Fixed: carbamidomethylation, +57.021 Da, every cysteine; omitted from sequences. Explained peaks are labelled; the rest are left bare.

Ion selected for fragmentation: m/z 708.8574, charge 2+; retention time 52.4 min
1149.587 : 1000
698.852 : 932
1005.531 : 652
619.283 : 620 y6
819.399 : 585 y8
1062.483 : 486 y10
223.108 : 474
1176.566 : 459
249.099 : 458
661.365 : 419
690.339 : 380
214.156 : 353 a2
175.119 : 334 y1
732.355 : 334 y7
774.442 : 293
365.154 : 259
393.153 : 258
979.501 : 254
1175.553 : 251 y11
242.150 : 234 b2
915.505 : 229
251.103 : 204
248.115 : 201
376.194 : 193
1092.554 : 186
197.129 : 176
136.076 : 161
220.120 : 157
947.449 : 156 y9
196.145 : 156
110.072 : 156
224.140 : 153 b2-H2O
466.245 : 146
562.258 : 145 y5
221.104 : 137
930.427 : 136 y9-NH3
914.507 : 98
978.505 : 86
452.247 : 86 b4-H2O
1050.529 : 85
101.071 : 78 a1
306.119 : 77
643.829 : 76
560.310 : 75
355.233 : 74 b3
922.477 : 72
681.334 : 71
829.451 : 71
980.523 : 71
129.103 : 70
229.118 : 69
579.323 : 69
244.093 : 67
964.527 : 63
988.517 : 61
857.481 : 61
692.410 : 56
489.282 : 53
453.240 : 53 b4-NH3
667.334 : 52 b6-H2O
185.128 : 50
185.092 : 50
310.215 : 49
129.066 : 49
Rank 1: QLLDQSLGGNTDR
Estimated confidence: very high
Mods: none | Error: -0.2 ppm | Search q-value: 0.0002 | Order not fixed by the main ion series: Q1-L2, G9-D12
Probable second peptide in the scan: SYNAGM(+15.99)LTALSNR/2 at m/z 707.35, with b2 251.103, y3 376.194, y4 489.282, y6 661.365, y7 774.442, y9 978.505

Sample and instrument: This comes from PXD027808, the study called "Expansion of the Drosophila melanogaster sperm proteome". Sample source (organism): Drosophila melanogaster. Proteomic analysis of sperm isolated from seminal vesicles of Drosophila melanogaster males to expand the sperm proteome. Sperm came from 7-day-old virgin and mated males, about 300 males pooled per replicate, with two biological replicates per condition planned. Sample conditions: strain: w1118; material: sperm from seminal vesicles; time: 7 days old; medium: cornmeal medium. Enzyme used for proteolysis: trypsin. MS/MS acquired on Q Exactive.